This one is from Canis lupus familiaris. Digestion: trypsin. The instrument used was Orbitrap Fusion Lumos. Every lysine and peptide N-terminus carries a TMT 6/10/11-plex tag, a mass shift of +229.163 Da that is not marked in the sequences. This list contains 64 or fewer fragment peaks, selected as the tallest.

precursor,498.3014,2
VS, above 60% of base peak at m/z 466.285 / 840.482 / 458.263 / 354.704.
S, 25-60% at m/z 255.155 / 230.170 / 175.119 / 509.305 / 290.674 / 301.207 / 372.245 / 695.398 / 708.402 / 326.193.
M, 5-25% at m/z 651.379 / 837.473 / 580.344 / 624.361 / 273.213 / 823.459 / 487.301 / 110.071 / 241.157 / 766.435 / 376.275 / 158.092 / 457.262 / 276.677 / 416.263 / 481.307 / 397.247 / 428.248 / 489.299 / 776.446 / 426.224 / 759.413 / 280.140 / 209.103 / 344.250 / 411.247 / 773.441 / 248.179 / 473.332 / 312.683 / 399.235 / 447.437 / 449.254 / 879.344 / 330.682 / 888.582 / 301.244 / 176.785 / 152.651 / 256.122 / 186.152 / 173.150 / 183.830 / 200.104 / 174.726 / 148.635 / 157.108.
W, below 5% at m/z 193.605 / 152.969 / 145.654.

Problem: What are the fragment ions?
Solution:
m/z 175.119: y1
m/z 416.263: y4
m/z 487.301: y5
m/z 624.361: y6
m/z 312.683: y6²⁺
m/z 695.398: y7
m/z 301.207: b1
m/z 372.245: b2
m/z 509.305: b3
m/z 580.344: b4
m/z 290.674: b4²⁺
m/z 651.379: b5
m/z 326.193: b5²⁺
m/z 708.402: b6
m/z 354.704: b6²⁺
m/z 411.247: b7²⁺
m/z 157.108: y1-H2O
m/z 158.092: y1-NH3
m/z 399.235: y4-NH3
m/z 273.213: a1
m/z 344.250: a2
m/z 481.307: a3
m/z 489.299: parent-H2O²⁺
m/z 200.104: int(AAG)
m/z 209.103: int(AH)
m/z 280.140: int(AHA)
m/z 110.071: imm. H
m/z 230.170: whole tag

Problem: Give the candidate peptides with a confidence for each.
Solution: AAHAAGIR [very strong, 99%]

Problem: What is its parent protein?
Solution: Uridine phosphorylase 1 (A0A8C0N3G5), residues 369 to 376 (shared; other genes: 9).

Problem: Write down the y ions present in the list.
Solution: y1, y4, y5, y6 and y7.